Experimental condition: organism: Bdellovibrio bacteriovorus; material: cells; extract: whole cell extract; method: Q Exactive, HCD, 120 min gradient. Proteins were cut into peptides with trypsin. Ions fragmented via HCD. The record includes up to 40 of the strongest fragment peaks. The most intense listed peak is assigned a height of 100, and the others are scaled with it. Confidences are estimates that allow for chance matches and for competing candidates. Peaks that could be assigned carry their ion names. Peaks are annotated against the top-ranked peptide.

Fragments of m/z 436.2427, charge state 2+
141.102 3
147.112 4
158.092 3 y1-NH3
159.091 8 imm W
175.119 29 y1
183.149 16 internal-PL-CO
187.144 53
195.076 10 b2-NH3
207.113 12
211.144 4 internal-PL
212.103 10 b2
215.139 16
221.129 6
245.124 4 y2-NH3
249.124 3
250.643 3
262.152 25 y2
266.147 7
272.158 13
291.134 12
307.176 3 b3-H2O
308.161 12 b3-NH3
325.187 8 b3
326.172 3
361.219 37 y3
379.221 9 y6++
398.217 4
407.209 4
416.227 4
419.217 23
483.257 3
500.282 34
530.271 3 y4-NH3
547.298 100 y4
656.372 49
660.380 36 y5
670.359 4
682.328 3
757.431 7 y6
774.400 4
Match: NPLWVSR (confident, 99%)
Modifications: none | Monoisotopic mass: 870.4712 Da | Intensity explained: 55% | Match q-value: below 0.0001 | Neutral mass: 870.471 Da